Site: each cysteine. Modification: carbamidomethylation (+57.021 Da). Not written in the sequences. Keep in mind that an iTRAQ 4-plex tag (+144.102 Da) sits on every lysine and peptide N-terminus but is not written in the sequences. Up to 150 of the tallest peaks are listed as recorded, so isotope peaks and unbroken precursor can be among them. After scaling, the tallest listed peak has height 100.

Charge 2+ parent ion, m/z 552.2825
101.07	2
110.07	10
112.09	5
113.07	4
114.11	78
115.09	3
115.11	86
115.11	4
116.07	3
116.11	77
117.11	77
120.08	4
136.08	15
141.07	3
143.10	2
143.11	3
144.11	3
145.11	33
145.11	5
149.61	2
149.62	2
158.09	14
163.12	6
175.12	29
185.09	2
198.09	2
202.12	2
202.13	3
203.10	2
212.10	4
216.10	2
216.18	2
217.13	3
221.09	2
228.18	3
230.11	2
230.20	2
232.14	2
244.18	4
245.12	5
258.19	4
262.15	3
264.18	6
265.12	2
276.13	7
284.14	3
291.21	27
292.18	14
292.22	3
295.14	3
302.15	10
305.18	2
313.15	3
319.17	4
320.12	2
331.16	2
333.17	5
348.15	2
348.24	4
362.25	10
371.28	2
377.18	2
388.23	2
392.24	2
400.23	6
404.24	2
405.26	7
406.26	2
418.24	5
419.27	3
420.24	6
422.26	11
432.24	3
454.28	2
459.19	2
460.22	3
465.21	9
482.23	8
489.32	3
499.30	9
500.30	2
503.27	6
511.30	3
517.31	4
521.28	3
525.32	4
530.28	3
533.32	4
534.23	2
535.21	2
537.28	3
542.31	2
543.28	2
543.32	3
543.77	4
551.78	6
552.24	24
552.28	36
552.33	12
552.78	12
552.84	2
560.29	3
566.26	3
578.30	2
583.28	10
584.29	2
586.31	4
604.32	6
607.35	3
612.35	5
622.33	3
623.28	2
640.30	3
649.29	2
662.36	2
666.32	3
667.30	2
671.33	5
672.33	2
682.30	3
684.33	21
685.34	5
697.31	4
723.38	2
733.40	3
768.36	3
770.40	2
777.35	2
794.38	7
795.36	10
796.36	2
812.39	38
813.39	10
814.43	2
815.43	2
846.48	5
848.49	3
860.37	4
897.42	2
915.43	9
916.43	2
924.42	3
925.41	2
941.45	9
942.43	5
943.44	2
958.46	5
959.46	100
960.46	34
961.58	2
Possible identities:
1) FQTTYGSR | firm, 99%
Precursor mass error: -2.2 ppm; Matched intensity: 56%; Bonds covered: 7 of 7; From protein: Vesicle-associated membrane protein 7 (Vamp7, P70280); Position in protein: 86-93; Species: Mus musculus
Ion assignments: reporter ion at 115.11, reporter ion at 114.11, reporter ion at 116.11, reporter ion at 117.11, y7+ at 812.39, parent++ at 552.28, cleaved tag at 145.11, y1+ at 175.12, y6+ at 684.33, imm Y at 136.08, b1+ at 292.18, y1-NH3+ at 158.09, parent++ isotope at 552.78, y3-NH3+ at 302.15, y7-NH3+ at 795.36, y5+ at 583.28, y7+ isotope at 813.39, y4-NH3+ at 465.21, y4+ at 482.23, y7-H2O+ at 794.38, b4-H2O+ at 604.32, a1+ at 264.18, b2+ at 420.24, b3-H2O+ at 503.27, y2-NH3+ at 245.12, y6+ isotope at 685.34, imm R-NH3 at 112.09, y3+ at 319.17, imm F at 120.08, reporter ion at 115.11, parent-NH3++ at 543.77, b5-NH3+ at 768.36, b3+ at 521.28, b4+ at 622.33, int(QTT-H2O) at 313.15, y5-NH3+ at 566.26, y2+ at 262.15, y6-H2O+ at 666.32, y6-NH3+ at 667.30, imm Q at 101.07, parent-H2O++ at 543.28, y5+ isotope at 584.29, int(QTT) at 331.16, a2+ at 392.24

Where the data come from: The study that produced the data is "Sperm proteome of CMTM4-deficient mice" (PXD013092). The biological material was derived from Mus musculus. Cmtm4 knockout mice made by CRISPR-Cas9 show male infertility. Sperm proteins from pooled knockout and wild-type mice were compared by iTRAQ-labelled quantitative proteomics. The digest was prepared with trypsin. Instrument for these spectra: Q Exactive.